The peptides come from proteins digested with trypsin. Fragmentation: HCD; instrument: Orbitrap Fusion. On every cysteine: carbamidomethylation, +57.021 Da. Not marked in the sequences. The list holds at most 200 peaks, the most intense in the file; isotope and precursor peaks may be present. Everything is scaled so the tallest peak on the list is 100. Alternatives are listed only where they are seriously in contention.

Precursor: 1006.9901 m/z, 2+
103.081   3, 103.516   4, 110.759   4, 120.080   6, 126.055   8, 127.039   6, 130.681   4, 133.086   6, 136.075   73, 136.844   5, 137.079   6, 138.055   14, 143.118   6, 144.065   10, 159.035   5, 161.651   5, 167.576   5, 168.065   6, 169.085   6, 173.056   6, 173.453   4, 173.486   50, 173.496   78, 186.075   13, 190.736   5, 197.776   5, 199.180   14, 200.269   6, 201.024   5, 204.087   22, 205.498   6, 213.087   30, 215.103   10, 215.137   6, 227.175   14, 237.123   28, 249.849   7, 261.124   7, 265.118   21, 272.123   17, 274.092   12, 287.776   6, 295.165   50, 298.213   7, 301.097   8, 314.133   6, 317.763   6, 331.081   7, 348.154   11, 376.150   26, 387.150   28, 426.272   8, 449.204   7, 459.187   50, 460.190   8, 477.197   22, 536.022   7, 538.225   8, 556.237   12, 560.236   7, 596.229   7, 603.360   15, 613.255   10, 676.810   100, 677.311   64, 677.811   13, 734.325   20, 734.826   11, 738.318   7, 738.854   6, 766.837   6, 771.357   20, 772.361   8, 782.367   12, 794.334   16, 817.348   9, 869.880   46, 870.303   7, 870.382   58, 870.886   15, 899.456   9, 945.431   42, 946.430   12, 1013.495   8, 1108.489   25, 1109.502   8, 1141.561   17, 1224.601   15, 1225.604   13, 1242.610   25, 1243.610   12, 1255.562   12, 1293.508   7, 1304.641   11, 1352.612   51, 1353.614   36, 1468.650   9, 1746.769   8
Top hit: ILAQGFGPDNQTPDYTYL
Confidence in the match: 90%
Mods: none
Molecular formula: C92H133N21O30
Theoretical neutral mass: 2011.9527 Da
Intensity explained: 19%
Cleavages seen: 8 of 17
Observed mass: 2011.966 Da
Peptide ends: one end was not made by the enzyme
Order taken from the database: G5-D9, P13-T16, Y17-L18
Peaks accounted for: 120.08 [imm F], 136.08 [imm Y], 137.08 [imm Y 13C], 199.18 [a2], 227.18 [b2], 295.17 [y2], 298.21 [b3], 426.27 [b4], 771.36 [y6], 772.36 [y6 13C], 899.46 [b9], 1013.50 [b10], 1141.56 [b11], 1224.60 [b12-H2O], 1225.60 [b12-H2O 13C], 1242.61 [b12], 1243.61 [b12 13C]